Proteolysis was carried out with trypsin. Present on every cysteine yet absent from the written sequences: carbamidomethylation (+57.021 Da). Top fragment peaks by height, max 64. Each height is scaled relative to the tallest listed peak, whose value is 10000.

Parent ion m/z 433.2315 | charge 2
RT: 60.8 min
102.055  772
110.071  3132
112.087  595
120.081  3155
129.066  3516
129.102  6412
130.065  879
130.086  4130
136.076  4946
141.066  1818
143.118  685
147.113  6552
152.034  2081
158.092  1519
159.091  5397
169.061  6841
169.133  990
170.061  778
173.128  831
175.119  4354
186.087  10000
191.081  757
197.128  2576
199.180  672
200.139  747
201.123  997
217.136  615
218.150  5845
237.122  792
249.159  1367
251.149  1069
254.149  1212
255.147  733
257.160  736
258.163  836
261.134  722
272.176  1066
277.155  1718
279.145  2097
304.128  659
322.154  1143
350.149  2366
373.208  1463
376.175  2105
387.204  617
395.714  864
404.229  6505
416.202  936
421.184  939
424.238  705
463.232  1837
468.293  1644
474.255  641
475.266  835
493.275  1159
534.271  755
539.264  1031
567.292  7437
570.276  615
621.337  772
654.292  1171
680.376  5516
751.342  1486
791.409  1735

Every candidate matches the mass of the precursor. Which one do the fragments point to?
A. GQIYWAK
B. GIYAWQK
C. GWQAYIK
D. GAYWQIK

A
How many b and y ions match? 6 for A, 1 for B, 1 for C and 2 for D.

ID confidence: confident
Peak assignments:
147.113  y1 +K
218.150  y2 +A
404.229  y3 +W
567.292  y4 +Y
680.376  y5 +I
186.087  b2 +GQ
129.102  y1-H2O
130.086  y1-NH3
200.139  y2-H2O
201.123  y2-NH3
387.204  y3-NH3
791.409  y6-NH3
169.061  b2-NH3
158.092  a2
249.159  internal-IY-CO
277.155  internal-IY
322.154  internal-YW-CO
350.149  internal-YW
421.184  internal-YWA
463.232  internal-IYW
534.271  internal-IYWA
136.076  immonium Y
159.091  immonium W